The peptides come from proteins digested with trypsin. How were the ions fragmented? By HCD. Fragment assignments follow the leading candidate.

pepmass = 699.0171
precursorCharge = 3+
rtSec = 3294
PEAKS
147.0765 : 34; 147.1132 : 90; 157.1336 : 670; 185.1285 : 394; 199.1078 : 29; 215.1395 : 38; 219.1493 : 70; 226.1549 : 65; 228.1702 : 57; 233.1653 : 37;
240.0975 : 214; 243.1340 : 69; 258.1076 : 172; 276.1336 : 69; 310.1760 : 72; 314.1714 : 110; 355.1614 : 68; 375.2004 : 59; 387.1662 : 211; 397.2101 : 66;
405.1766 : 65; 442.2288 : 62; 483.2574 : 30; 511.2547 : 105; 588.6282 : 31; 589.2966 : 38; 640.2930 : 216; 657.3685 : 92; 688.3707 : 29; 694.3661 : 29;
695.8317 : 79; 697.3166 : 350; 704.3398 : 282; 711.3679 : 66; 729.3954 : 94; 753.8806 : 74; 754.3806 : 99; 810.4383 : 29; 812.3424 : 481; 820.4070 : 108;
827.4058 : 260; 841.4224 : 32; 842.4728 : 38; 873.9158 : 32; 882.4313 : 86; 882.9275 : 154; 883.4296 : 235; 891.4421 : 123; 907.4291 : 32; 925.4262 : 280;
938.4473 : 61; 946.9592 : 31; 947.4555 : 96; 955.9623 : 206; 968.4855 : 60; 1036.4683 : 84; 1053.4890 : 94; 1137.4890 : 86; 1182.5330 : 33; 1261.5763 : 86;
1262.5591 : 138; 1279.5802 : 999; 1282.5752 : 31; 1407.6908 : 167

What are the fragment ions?
147.1132 (y1 +K); 310.1760 (y2 +Y); 397.2101 (y3 +S); 199.1078 (y3++); 511.2547 (y4 +N); 640.2930 (y5 +E); 697.3166 (y6 +G); 812.3424 (y7 +D); 925.4262 (y8 +L); 1053.4890 (y9 +Q); 1182.5330 (y10 +E); 1279.5802 (y11 +P); 1407.6908 (y12 +K); 704.3398 (y12++); 753.8806 (y13++ +V); 827.4058 (y14++ +F); 891.4421 (y15++ +Q); 955.9623 (y16++ +E); 185.1285 (b2 +AL); 314.1714 (b3 +E); 442.2288 (b4 +Q); 589.2966 (b5 +F); 688.3707 (b6 +V); 147.0765 (y2-NH3++); 907.4291 (y8-H2O); 1036.4683 (y9-NH3); 1261.5763 (y11-H2O); 1262.5591 (y11-NH3); 695.8317 (y12-NH3++); 882.4313 (y15-H2O++); 882.9275 (y15-NH3++); 946.9592 (y16-H2O++); 947.4555 (y16-NH3++); 841.4224 (b15-NH3++); 157.1336 (a2); 215.1395 (int(LE-CO)); 226.1549 (int(KP)); 228.1702 (int(VK)); 240.0975 (int(EQ-H2O)); 243.1340 (int(LE)); 258.1076 (int(EQ)); 276.1336 (int(QF)); 355.1614 (int(PEQ)); 375.2004 (int(QFV)); 387.1662 (int(EQF-H2O)); 405.1766 (int(EQF)); 483.2574 (int(KPEQ)); 754.3806 (y13++ isotope); 883.4296 (y15-NH3++ isotope)

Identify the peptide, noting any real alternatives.
ALEQFVKPEQLDGENSYK
Assignment confidence: almost certain
Runners-up: none close

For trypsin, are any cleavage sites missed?
None.

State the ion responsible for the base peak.
m/z 1279.5802 is identified as y11, representing the last 11 residues (PEQLDGENSYK), charge 1+.